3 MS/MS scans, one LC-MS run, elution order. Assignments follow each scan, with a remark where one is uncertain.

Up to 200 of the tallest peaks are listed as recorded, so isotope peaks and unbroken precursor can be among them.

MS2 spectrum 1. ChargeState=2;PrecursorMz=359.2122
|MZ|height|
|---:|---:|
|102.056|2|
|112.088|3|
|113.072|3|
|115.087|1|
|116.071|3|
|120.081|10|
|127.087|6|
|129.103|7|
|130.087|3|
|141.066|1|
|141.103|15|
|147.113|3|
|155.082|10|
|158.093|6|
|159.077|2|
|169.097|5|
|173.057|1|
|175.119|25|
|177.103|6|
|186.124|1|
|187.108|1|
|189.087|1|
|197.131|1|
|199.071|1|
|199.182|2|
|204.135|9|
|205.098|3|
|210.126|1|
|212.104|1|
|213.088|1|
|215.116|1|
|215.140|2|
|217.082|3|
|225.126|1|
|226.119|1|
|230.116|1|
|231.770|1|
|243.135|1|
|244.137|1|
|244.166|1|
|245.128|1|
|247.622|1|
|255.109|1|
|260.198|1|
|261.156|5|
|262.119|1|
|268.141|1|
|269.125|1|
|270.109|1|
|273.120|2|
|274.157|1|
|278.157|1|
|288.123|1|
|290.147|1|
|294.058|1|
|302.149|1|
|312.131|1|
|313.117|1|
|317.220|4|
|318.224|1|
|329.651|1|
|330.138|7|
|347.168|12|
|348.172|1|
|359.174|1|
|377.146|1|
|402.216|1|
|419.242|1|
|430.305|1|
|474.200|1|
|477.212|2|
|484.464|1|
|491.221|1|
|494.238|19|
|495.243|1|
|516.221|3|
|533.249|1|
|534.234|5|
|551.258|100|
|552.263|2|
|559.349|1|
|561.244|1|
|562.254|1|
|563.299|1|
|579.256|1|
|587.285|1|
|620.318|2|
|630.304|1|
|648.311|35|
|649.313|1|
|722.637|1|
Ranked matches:
* ASELIGK, probability 90%
Modifications: none
Precursor error: +4.2 ppm
Ions assigned: 102.056 is E immonium; 129.103 is y1-H2O; 130.087 is y1-NH3; 141.066 is b2-H2O; 147.113 is y1; 159.077 is b2; 186.124 is y2-H2O; 187.108 is y2-NH3; 204.135 is y2; 270.109 is b3-H2O; 288.123 is b3; 317.220 is y3; 318.224 is y3 M+1; 430.305 is y4; 559.349 is y5
Probably mixed in: APGFGDR (2+, m/z 360.18): 169.097 is b2; 175.119 is y1; 226.119 is b3; 290.147 is y2; 347.168 is y3; 494.238 is y4; 551.258 is y5; 648.311 is y6

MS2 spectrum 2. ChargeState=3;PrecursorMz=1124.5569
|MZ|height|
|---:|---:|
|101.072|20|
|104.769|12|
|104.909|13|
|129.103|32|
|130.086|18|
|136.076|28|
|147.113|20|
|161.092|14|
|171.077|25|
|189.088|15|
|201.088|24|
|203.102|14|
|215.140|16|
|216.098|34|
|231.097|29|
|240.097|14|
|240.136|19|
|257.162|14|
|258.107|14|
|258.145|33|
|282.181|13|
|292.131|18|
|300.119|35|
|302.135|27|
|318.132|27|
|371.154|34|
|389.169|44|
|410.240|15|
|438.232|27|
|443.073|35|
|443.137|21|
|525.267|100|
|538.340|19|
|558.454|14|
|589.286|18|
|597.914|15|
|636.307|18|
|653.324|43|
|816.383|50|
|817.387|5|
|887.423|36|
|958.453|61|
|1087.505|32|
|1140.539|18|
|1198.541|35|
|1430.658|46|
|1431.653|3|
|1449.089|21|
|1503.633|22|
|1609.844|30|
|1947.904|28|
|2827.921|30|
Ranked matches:
* STEALSPALQKEITEELTSQQEAAYQSYQK, probability 90%
Modifications: none
Precursor error: +2.1 ppm
Ions assigned: 101.072 is Q immonium; 129.103 is y1-H2O; 130.086 is y1-NH3; 136.076 is Y immonium; 147.113 is y1; 161.092 is a2; 171.077 is b2-H2O; 189.088 is b2; 201.088 is int(EA); 203.102 is int(TE-CO); 215.140 is int(IT); 216.098 is int(SQ); 231.097 is int(TE); 240.097 is int(QE-H2O); 257.162 is y2-H2O; 258.107 is int(QE); 258.145 is y2-NH3; 282.181 is int(PAL); 292.131 is int(YQ); 300.119 is b3-H2O; 302.135 is int(TEA); 318.132 is b3; 371.154 is b4-H2O; 389.169 is b4; 410.240 is int(PALQ); 438.232 is y3; 525.267 is y4; 589.286 is b6; 636.307 is y5-NH3; 653.324 is y5; 816.383 is y6; 817.387 is y6 M+1; 887.423 is y7; 958.453 is y8; 1087.505 is y9; 1198.541 is y10-NH3; 1430.658 is y12; 1431.653 is y12 M+1

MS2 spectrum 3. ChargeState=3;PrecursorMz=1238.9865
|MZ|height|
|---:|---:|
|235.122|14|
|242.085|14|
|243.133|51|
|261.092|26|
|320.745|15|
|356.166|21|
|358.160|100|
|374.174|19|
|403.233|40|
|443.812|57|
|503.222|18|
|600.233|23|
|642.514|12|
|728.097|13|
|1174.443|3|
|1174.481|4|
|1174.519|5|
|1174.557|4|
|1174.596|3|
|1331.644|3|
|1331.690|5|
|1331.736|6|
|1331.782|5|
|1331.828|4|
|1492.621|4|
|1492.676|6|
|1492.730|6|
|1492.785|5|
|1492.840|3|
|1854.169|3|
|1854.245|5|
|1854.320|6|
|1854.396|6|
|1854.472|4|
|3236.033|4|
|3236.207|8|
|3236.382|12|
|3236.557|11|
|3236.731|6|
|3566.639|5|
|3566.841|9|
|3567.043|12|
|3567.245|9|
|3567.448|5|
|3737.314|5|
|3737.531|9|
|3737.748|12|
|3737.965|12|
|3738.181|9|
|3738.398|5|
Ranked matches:
* EMLEDIAILTGGQVVAEELGIKLENADISM(ox)LGQAK, probability 60%
Ions assigned: 261.092 is b2; 356.166 is b3-H2O; 358.160 is int(LED); 374.174 is b3; 403.233 is y4; 503.222 is b4; 600.233 is b5-H2O; 1492.785 is y29(2+)

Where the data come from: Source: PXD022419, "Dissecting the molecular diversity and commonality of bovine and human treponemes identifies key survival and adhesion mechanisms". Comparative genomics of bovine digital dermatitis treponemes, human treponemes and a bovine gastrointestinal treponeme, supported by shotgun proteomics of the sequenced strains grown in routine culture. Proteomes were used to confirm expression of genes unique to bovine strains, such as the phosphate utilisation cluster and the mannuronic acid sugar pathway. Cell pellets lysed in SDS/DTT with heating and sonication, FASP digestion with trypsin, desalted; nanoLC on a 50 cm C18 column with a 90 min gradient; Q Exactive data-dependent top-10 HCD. The sample: material: cell pellet. Protease for the digest: trypsin. Mass spectrometer used: Q Exactive.